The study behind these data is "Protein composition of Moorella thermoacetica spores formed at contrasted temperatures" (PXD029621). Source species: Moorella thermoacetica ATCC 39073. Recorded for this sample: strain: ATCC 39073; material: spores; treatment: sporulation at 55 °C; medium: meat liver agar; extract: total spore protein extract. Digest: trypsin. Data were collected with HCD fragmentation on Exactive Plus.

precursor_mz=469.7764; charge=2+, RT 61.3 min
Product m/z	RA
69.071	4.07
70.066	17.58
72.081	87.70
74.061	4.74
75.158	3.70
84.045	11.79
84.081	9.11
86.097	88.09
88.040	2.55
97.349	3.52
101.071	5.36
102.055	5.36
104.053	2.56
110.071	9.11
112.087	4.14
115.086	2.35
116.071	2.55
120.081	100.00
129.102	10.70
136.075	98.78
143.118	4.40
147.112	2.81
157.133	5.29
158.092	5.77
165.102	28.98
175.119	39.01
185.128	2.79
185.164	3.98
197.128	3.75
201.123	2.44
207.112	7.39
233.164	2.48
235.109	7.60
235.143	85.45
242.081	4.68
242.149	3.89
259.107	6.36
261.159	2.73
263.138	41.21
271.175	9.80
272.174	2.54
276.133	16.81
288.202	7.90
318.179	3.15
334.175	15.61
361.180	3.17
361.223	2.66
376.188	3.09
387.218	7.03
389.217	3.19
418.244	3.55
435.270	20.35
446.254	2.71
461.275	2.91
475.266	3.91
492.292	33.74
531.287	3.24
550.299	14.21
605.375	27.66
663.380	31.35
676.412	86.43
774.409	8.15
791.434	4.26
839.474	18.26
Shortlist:
1) VYALGFLR (confident, 99%)
Modifications: none
Molecular formula: C46H71N11O10
Theoretical neutral mass: 937.5385 Da
Precursor mass error: -0.3 ppm
Share of listed intensity explained: 76%
Precursor neutral mass: 937.538 Da
Fragment ions: 72.081 is imm. V, 86.097 is imm. L/I, 112.087 is imm. R-NH3, 120.081 is imm. F, 136.075 is imm. Y, 157.133 is internal AL-CO, 158.092 is y(1)-NH3, 175.119 is y(1), 185.128 is internal AL, 207.112 is internal YA-CO, 233.164 is internal FL-CO, 235.109 is internal YA, 235.143 is a(2), 242.149 is internal ALG, 261.159 is internal FL, 263.138 is b(2), 271.175 is y(2)-NH3, 288.202 is y(2), 318.179 is internal LGF, 334.175 is b(3), 389.217 is internal ALGF, 418.244 is y(3)-NH3, 435.270 is y(3), 475.266 is y(4)-NH3, 492.292 is y(4), 605.375 is y(5), 676.412 is y(6), 839.474 is y(7)